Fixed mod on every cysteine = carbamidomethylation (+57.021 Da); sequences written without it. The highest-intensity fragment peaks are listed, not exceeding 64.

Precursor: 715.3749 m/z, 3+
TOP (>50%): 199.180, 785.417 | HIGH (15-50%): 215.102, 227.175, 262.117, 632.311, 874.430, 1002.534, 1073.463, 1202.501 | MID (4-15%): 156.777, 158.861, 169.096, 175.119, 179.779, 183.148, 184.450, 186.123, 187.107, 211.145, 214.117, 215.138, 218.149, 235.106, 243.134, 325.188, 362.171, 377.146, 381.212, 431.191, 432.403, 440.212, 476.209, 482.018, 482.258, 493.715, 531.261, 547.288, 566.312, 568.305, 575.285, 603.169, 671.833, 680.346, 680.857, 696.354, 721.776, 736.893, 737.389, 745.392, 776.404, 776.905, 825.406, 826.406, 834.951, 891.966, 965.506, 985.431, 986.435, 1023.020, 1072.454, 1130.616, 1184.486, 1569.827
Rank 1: VDFNVPLNDKKEITNNQR
Conf.: 0.99
Chemical formula: C92H150N28O31
Calculated mass: 2143.1022 Da
Precursor mass error: +0.3 ppm
Matched intensity: 54%
From protein: Phosphoglycerate kinase (ASPBRDRAFT_121608, A0A1L9UQT3)
Residues: 23-40
Organism: Aspergillus brasiliensis
Observed mass: 2143.103 Da
Labelled peaks:
| m/z | ion |
|---|---|
| 175.119 | y1 |
| 183.148 | internal PL-CO |
| 186.123 | internal NV-CO |
| 187.107 | a2 |
| 211.145 | internal PL |
| 214.117 | internal NV |
| 215.102 | b2 |
| 215.138 | internal IT |
| 243.134 | internal EI |
| 262.117 | internal FN |
| 325.188 | internal PLN |
| 362.171 | b3 |
| 377.146 | internal DFN |
| 440.212 | internal PLND |
| 476.209 | b4 |
| 531.261 | y4 |
| 547.288 | a5 |
| 568.305 | internal PLNDK |
| 575.285 | b5 |
| 632.311 | y5 |
| 671.833 | y11-NH3 2+ |
| 680.346 | y11 2+ |
| 736.893 | y12 2+ |
| 737.389 | y12 2+ iso1 |
| 745.392 | y6 |
| 776.404 | y13-H2O 2+ |
| 776.905 | y13-NH3 2+ |
| 785.417 | b7 |
| 834.951 | y14 2+ |
| 874.430 | y7 |
| 891.966 | y15 2+ |
| 965.506 | y16 2+ |
| 1002.534 | y8 |
| 1023.020 | y17 2+ |
| 1130.616 | y9 |
| 1569.827 | y13 |
Probably mixed in: LLESCEDVTYAK, charge 2, m/z 714.34; its peaks: y2 218.149, b2 227.175, y3 381.212, y4 482.258, y6 696.354, y8 985.431, y9 1072.454

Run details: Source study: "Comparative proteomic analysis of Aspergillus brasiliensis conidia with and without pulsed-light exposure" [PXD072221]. The biological material was derived from Aspergillus brasiliensis CBS 101740. The sample: strain: CBS 101740; material: conidia; treatment: pulsed light; dose: 1.24 J/cm2. The protein sample was treated with trypsin for digestion. The measurements were made on Q Exactive HF.